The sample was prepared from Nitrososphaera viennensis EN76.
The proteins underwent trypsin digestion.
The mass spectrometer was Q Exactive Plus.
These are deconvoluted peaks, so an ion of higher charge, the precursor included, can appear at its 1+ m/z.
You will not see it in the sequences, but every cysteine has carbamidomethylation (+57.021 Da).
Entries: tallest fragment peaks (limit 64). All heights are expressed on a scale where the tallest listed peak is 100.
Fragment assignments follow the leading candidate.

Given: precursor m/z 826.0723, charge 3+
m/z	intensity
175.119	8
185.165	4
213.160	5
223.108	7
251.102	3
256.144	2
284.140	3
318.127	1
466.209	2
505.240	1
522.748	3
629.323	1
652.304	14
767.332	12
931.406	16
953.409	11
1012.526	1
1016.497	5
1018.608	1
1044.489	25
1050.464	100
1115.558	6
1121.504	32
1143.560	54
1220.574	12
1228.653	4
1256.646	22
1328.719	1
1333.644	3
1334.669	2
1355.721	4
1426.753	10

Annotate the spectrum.
y1	175.119
y4	505.240
y5	652.304
y6	767.332
y7	953.409
y8	1050.464
y9	1121.504
y10	1220.574
y11	1333.644
b2	318.127
b7	931.406
b7++	466.209
b8	1044.489
b8++	522.748
b9	1143.560
b10	1256.646
b11	1355.721
b12	1426.753
a8	1016.497
a10	1228.653
internal LV-CO	185.165
internal LV	213.160
internal PW-CO	256.144
internal PW	284.140

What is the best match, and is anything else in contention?
MWIRDNDLVLVAPWDFQSDR
P(correct): 0.99

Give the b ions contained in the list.
b2, b7, b8, b9, b10, b11 and b12.